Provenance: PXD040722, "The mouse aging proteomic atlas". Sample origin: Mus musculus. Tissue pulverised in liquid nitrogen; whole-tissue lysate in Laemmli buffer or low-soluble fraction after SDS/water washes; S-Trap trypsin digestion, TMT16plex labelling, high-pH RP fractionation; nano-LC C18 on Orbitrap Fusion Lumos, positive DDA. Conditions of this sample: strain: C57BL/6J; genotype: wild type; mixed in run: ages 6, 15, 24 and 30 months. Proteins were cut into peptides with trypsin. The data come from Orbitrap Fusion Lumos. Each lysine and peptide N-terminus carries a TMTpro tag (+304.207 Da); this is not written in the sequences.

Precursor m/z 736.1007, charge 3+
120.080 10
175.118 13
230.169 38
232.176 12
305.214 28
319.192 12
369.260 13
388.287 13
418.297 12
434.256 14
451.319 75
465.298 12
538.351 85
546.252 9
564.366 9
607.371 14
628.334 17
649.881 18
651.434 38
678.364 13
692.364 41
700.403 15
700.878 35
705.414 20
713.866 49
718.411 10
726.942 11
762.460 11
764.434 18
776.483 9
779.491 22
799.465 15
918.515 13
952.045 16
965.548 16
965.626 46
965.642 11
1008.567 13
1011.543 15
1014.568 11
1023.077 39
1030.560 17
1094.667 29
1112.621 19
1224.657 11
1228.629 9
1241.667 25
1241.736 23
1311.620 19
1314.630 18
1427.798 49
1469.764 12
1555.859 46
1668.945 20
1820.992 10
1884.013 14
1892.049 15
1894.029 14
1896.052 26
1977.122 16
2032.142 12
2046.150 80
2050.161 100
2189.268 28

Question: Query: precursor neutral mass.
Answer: From (m/z − 1.00728) × 3 we get 2205.280 Da.

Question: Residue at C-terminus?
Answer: The residue is lysine (K).

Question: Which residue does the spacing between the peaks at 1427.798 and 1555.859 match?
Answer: The gap amounts to 128.061; the matching residue is glutamine (Q) at residue mass 128.059.

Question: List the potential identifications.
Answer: KLDEFGEQLSK, high

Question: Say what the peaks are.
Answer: 451.319 is y1, 538.351 is y2, 651.434 is y3, 779.491 is y4, 965.548 is y6, 1112.621 is y7, 1241.667 is y8, 1469.764 is y10, 369.260 is b1^2, 965.626 is b3, 1094.667 is b4, 1241.736 is b5, 649.881 is b6^2, 1427.798 is b7, 1555.859 is b8, 1668.945 is b9, 762.460 is y4-17, 120.080 is imm. F, 305.214 is intact tag

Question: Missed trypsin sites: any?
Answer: No cut occurred after K1, so the count is 1.

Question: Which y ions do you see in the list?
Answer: y1, y2, y3, y4, y6, y7, y8 and y10.